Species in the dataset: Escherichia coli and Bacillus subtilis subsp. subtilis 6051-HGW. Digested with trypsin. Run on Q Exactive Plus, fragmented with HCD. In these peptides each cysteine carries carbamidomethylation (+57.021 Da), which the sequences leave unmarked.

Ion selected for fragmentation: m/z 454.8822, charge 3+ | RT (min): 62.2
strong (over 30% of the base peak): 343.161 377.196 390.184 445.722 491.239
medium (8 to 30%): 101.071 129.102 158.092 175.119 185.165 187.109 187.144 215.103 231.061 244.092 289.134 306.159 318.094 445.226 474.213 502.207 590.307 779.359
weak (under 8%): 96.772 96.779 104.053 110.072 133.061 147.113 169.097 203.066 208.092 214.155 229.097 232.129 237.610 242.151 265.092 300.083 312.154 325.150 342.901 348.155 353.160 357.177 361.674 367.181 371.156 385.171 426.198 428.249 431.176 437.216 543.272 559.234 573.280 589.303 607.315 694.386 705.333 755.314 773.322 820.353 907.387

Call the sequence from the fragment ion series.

The precursor m/z of 454.8822 at charge 3+ translates to a neutral mass of 1361.625 Da.

Stepping through the y ions from the C-terminus, beginning from water plus a proton (19.018):
y1 175.119: +156.101 = R
y2 306.159: +131.040 = M
y3 377.196: +71.037 = A
y4 491.239: +114.043 = N
y5 590.307: +99.068 = V
y6 705.333: +115.026 = D
y7 820.353: +115.020 = tentatively D
y8 907.387: +87.034 = S
What remains between the final y ion and the whole peptide (MH+)? 455.25 = an unassigned stretch

b series, reading in from the N-terminus, initial value a proton (1.007):
b2 215.103: +214.096 = a gap, perhaps D + V
b3 343.161: +128.058 = Q
b5 543.272: +200.111 = a gap, perhaps L/I + S, or T + V
b7 773.322: +230.050 = tentatively D + D

The complement of y 907.387 lies 113.09 from b 343.161: L/I

Sequence with mass gaps: (214.096 Da)QLS(115.020 Da)DVNAMR. L = Leu or Ile.

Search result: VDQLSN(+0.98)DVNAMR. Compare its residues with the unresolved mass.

214.096: VD, 214.095 by calculation
115.020: N(+0.98), 115.027 by calculation
Total: 1361.625 Da calculated, 1361.625 Da from the precursor.

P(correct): 0.99
Peak annotations: imm(Q) 101.071 | imm(M) 104.053 | y1-17 158.092 | y1 175.119 | a2 187.109 | SN(+0.98) internal 203.066 | QL-28 internal 214.155 | b2 215.103 | N(+0.98)D internal 231.061 | y4-17^2 237.610 | QL internal 242.151 | DQ internal 244.092 | y2-17 289.134 | SN(+0.98)D-18 internal 300.083 | y2 306.159 | SN(+0.98)D internal 318.094 | b3-18 325.150 | b3 343.161 | DQL internal 357.177 | y3 377.196 | LSN(+0.98)D internal 431.176 | y4-17 474.213 | y4 491.239 | b5 543.272 | y5-17 573.280 | y5 590.307 | y6 705.333 | b7-18 755.314 | b7 773.322 | y7 820.353 | y8 907.387